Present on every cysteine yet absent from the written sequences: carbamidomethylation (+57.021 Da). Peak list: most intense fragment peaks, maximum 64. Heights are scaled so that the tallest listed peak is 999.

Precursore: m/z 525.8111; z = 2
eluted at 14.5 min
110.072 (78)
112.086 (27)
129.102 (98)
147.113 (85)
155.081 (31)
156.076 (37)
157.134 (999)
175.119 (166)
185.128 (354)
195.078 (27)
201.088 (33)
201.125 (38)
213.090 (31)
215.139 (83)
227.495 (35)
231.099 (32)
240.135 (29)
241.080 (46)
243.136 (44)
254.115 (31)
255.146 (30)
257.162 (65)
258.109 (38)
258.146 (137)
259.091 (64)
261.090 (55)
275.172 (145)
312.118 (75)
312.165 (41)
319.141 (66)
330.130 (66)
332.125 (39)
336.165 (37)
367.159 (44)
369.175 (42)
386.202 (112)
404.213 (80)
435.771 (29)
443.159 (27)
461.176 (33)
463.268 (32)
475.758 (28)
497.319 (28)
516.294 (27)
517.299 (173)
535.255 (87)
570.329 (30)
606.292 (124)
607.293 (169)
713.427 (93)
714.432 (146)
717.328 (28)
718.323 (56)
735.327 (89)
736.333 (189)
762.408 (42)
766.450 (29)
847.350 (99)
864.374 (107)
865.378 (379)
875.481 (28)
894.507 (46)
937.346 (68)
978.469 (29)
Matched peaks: {"175.119": "y1", "894.507": "y9", "497.319": "b5", "255.146": "y2-NH3", "312.165": "y3-NH3", "517.299": "precursor-NH3++", "112.086": "immonium R-NH3"}
Possible sequences:
- RGLLGPQGPR, very likely, 90%
Modified residues: none | Elemental formula: C45H79N17O12 | Mass error: -1.7 ppm | Matched intensity: 9% | Bond coverage: 3 of 9 | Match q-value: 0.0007 | From protein: Collagen type V alpha 2 chain (COL5A2, F1N2Y2) | Neutral mass: 1049.608 Da | Order not shown by the fragments: G2-G5, P6-P9
Further peaks fit a co-eluting peptide: ALEEAMEQK (2+, m/z 524.75): y1 147.113, b2 185.128, y2 275.172, y3 404.213, y4 535.255, y5 606.292, y7 864.374

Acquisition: Source organism: Bos taurus. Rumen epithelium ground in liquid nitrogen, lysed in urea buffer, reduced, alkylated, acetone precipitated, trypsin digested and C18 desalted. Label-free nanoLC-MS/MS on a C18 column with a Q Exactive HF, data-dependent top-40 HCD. Recorded for this sample: strain: Holstein; material: rumen epithelium. Protease: trypsin. Instrument and fragmentation method: Q Exactive HF, HCD.